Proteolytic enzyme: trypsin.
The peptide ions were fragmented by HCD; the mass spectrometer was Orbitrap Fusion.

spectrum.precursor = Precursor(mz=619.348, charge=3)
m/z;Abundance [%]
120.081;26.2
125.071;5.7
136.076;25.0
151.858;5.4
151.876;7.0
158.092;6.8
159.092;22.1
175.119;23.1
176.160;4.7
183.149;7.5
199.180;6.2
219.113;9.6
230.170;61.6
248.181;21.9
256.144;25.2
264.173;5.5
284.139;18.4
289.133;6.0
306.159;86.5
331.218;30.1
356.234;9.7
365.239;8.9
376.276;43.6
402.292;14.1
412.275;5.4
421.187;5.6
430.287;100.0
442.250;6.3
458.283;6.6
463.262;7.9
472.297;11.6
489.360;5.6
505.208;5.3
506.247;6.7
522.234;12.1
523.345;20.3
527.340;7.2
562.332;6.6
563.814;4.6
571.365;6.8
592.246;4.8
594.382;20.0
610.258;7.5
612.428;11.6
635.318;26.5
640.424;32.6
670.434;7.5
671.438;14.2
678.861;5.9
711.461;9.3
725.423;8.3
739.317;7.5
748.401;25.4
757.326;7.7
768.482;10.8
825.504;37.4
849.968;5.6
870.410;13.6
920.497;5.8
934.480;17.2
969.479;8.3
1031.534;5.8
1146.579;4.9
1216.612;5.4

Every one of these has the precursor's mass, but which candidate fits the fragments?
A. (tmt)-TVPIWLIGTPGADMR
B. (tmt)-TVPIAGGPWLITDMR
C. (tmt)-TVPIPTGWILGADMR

B, namely (tmt)-TVPIAGGPWLITDMR.

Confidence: 0.99
Labelled peaks: y1-NH3 = 158.092 | imm(W) = 159.092 | y1 = 175.119 | intact tag = 230.170 | PW-CO internal = 256.144 | PW internal = 284.139 | y2-NH3 = 289.133 | y2 = 306.159 | b1 = 331.218 | a2 = 402.292 | b2-H2O = 412.275 | y3 = 421.187 | b2 = 430.287 | y4-NH3 = 505.208 | y4 = 522.234 | b3 = 527.340 | a4 = 612.428 | y5 = 635.318 | b4 = 640.424 | b5 = 711.461 | y6 = 748.401 | b6 = 768.482 | b7 = 825.504 | y7 = 934.480 | y8 = 1031.534 | y11 = 1216.612